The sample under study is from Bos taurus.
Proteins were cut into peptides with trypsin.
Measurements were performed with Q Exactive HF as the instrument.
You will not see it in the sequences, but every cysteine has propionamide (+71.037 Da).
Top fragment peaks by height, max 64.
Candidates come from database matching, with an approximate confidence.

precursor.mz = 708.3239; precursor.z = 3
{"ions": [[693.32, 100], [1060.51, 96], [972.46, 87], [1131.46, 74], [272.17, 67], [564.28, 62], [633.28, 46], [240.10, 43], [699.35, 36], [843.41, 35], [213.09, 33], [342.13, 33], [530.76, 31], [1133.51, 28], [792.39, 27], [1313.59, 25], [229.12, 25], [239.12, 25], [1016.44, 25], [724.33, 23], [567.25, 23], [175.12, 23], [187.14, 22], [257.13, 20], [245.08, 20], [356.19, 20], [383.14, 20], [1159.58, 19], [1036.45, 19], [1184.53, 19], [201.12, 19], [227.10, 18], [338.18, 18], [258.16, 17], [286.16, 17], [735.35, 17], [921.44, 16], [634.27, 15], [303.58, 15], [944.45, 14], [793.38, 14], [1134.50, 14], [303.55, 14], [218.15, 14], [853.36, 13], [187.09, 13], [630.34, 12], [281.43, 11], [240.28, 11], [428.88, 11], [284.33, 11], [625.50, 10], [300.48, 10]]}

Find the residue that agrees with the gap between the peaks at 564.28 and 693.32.
The match is glutamate (E): gap 129.04, residue mass 129.04.

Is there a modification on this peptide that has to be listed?
Modifications to report: none.

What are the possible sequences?
EPCLHPLEPDEVEYEPR
Confidence: probable

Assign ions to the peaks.
175.12 [y1], 201.12 [internal EV-CO], 213.09 [internal PD], 227.10 [b2], 229.12 [internal EV], 245.08 [internal DE], 272.17 [y2], 342.13 [internal EPD], 383.14 [b3-H2O], 564.28 [y4], 567.25 [y9^2], 633.28 [b5-H2O], 693.32 [y5], 792.39 [y6], 843.41 [b7-H2O], 921.44 [y7], 972.46 [b8-H2O], 1036.45 [y8], 1133.51 [y9], 1184.53 [b10-H2O], 1313.59 [b11-H2O]
Likely also present: QQVPEVMWAEAK [z=2] - 218.15 [y2], 257.13 [b2], 356.19 [b3], 735.35 [y6], 1060.51 [y9], 1159.58 [y10]